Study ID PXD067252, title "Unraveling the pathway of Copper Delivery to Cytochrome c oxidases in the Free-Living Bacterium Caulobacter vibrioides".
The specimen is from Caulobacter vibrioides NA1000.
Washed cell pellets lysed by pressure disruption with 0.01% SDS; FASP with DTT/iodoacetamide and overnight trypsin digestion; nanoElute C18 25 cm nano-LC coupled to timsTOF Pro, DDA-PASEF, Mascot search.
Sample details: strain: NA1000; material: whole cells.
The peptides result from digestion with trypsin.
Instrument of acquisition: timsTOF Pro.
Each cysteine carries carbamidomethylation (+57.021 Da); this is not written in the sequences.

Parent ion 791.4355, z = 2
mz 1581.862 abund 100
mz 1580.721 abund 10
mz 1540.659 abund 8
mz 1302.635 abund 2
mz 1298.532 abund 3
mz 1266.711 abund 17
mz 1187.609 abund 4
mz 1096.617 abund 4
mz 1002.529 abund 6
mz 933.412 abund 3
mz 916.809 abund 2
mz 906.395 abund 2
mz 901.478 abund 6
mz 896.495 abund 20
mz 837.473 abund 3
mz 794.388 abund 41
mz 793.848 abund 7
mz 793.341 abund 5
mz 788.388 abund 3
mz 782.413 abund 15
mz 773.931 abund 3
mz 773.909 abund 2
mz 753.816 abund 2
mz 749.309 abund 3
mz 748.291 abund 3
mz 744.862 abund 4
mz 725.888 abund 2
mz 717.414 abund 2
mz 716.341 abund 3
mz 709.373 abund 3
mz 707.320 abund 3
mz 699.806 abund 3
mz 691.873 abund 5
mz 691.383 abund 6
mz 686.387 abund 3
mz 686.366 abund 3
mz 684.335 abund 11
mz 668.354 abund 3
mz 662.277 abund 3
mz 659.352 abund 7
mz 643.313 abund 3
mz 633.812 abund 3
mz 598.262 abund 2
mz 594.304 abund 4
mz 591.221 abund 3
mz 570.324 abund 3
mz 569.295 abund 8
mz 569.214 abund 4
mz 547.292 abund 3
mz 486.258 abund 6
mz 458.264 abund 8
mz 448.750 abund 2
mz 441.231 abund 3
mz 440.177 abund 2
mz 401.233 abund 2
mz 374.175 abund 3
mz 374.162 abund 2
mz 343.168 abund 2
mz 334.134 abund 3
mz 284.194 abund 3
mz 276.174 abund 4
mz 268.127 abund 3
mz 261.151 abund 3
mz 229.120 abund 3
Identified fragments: y(7) 2+ = 448.750 | a(5) = 458.264 | b(5) = 486.258 | y(4) = 547.292 | b(6)-H2O = 569.295 | b(7)-H2O = 668.354 | y(5) = 684.335 | b(7) = 686.366 | y(12) 2+ = 691.383 | b(13)-H2O 2+ = 709.373 | y(13)-H2O 2+ = 725.888 | precursor-H2O 2+ = 782.413 | y(7) = 896.495 | y(9) = 1096.617 | y(11) = 1266.711 | precursor = 1581.862
Best match: LSN[Deamidated]GLTVIVHEDRK (more likely than not)
Observed mass: 1580.856 Da